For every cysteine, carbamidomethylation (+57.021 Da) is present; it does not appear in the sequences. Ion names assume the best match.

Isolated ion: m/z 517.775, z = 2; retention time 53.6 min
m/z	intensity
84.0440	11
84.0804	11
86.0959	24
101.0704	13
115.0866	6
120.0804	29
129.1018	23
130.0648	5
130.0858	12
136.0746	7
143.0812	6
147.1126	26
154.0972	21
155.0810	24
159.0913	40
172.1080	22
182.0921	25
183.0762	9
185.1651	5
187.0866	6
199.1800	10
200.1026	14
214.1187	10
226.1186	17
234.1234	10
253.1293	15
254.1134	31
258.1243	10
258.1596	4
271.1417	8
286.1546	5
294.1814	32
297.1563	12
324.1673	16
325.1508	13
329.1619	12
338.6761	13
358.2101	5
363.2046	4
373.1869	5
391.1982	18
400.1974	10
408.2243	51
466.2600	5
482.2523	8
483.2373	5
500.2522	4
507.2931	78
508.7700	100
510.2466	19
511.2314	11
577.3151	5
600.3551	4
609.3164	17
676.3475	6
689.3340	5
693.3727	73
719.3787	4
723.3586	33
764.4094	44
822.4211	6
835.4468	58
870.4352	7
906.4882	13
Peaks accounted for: {"y1 +K": 147.1126, "y2 +F": 294.1814, "y3 +N": 408.2243, "y4 +V": 507.2931, "y5 +W": 693.3727, "y6 +A": 764.4094, "y7 +A": 835.4468, "y8 +A": 906.4882, "b2 +QA": 200.1026, "b3 +A": 271.1417, "y1-H2O": 129.1018, "y1-NH3": 130.0858, "y3-NH3": 391.1982, "y5-NH3": 676.3475, "y5-NH3(2+)": 338.6761, "b2-H2O": 182.0921, "b2-NH3": 183.0762, "b3-H2O": 253.1293, "b3-NH3": 254.1134, "b4-H2O": 324.1673, "b4-NH3": 325.1508, "b5-H2O": 510.2466, "b5-NH3": 511.2314, "b6-H2O": 609.3164, "b7-H2O": 723.3586, "a1": 101.0704, "a2": 172.1080, "prec-H2O(2+)": 508.7700, "AA-CO internal": 115.0866, "AA internal": 143.0812, "VN internal": 214.1187, "AW internal": 258.1243, "WV-CO internal": 258.1596, "WV internal": 286.1546, "AAW internal": 329.1619, "WVN internal": 400.1974, "immonium Q-NH3": 84.0440, "immonium K-NH3": 84.0804, "immonium F": 120.0804, "immonium W": 159.0913}
Sequence: QAAAWVNFK (almost certain)
PTMs: none | Explained intensity: 82% | Bond coverage: 8 of 8 | Source protein: RING-type E3 ubiquitin transferase (TGME49_261450, S8GLX9) | Location: 204-212 | Measured neutral mass: 1033.535 Da | Order taken from the database: none

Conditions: The biological source of the sample is Toxoplasma gondii ME49. Experimental condition: strain: ME49; extract: in-gel tryptic digest. The protein sample was treated with trypsin for digestion. Measured on Orbitrap Eclipse.